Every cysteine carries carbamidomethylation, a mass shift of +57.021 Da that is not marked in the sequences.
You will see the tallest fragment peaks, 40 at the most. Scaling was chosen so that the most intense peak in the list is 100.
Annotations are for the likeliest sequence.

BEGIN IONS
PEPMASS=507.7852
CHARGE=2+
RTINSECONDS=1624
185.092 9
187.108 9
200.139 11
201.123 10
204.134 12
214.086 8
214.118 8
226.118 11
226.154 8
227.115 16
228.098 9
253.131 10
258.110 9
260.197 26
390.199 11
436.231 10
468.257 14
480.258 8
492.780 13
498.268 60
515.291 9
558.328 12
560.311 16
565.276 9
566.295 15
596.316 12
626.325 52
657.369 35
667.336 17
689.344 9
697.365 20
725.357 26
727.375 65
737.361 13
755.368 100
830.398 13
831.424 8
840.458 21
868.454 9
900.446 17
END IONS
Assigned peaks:
253.13 → b(2)-NH3
260.20 → y(2)
480.26 → b(4)-H2O
498.27 → b(4)
626.33 → b(5)
727.38 → a(6)
737.36 → b(6)-H2O
755.37 → b(6)
840.46 → a(7)
868.45 → b(7)
Sequence: (+26)-SRLDQELK (confidence 80%)

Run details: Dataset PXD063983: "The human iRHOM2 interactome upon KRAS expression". Organism: Homo sapiens. Recorded for this sample: material: cells (anti-HA immunoprecipitate); genotype: HA-iRhom2 wild type; treatment: KRAS G12V expression; medium: DMEM high glucose with 10% FBS; extract: anti-HA pull-down, on-bead tryptic digest. Enzymatic digestion was performed using trypsin. The spectra come from Q Exactive, and fragmentation was by HCD.